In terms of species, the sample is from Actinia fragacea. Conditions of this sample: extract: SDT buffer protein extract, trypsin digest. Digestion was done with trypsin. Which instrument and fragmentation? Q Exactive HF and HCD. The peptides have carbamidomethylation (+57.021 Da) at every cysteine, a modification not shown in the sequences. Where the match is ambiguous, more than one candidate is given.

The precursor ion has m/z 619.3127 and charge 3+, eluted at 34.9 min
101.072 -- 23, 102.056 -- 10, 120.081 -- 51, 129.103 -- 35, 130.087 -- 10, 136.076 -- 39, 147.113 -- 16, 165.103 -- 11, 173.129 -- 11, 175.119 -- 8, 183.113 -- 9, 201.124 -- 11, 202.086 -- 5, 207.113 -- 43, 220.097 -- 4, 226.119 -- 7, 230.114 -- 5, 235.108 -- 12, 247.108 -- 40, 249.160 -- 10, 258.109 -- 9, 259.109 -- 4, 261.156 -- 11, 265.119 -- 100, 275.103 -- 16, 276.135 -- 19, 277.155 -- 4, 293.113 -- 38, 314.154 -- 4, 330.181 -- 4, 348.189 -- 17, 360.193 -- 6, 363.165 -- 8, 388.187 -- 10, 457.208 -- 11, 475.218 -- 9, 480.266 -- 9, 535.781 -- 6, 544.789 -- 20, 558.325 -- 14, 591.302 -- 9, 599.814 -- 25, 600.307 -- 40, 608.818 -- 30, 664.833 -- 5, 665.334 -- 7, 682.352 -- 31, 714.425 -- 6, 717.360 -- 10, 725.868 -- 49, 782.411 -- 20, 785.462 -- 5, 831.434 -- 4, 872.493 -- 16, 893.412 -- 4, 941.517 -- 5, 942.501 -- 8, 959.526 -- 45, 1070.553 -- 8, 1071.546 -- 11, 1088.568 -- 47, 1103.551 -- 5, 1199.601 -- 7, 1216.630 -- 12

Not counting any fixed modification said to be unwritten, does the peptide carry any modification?
No, none to report.

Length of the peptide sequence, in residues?
16 amino acid residues.

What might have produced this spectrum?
{"EYLSFQESSARPISNK": "99%"}

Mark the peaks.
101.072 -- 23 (immonium Q), 102.056 -- 10 (a1), 120.081 -- 51 (immonium F), 129.103 -- 35 (y1-H2O), 130.087 -- 10 (y1-NH3), 136.076 -- 39 (immonium Y), 147.113 -- 16 (y1), 165.103 -- 11 (?), 173.129 -- 11 (int(LS-CO)), 175.119 -- 8 (?), 183.113 -- 9 (int(LS-H2O)), 201.124 -- 11 (int(LS)), 202.086 -- 5 (?), 207.113 -- 43 (int(SF-CO)), 220.097 -- 4 (?), 226.119 -- 7 (?), 230.114 -- 5 (int(QE-CO)), 235.108 -- 12 (int(SF)), 247.108 -- 40 (?), 249.160 -- 10 (int(YL-CO)), 258.109 -- 9 (int(QE)), 259.109 -- 4 (?), 261.156 -- 11 (y2), 265.119 -- 100 (a2), 275.103 -- 16 (b2-H2O), 276.135 -- 19 (int(FQ)), 277.155 -- 4 (int(YL)), 293.113 -- 38 (b2), 314.154 -- 4 (?), 330.181 -- 4 (y3-H2O), 348.189 -- 17 (y3), 360.193 -- 6 (?), 363.165 -- 8 (int(SFQ)), 388.187 -- 10 (b3-H2O), 457.208 -- 11 (?), 475.218 -- 9 (b4-H2O), 480.266 -- 9 (y9++), 535.781 -- 6 (y10-H2O++), 544.789 -- 20 (y10++), 558.325 -- 14 (y5), 591.302 -- 9 (?), 599.814 -- 25 (y11-H2O++), 600.307 -- 40 (y11-NH3++), 608.818 -- 30 (y11++), 664.833 -- 5 (?), 665.334 -- 7 (?), 682.352 -- 31 (y12++), 714.425 -- 6 (y6), 717.360 -- 10 (y13-NH3++), 725.868 -- 49 (y13++), 782.411 -- 20 (y14++), 785.462 -- 5 (y7), 831.434 -- 4 (?), 872.493 -- 16 (y8), 893.412 -- 4 (?), 941.517 -- 5 (y9-H2O), 942.501 -- 8 (y9-NH3), 959.526 -- 45 (y9), 1070.553 -- 8 (y10-H2O), 1071.546 -- 11 (y10-NH3), 1088.568 -- 47 (y10), 1103.551 -- 5 (?), 1199.601 -- 7 (y11-NH3), 1216.630 -- 12 (y11)

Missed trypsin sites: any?
Count: 0.

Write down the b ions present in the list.
b2.

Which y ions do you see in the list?
y1, y2, y3, y5, y6, y7, y8, y9, y10, y11, y12, y13 and y14.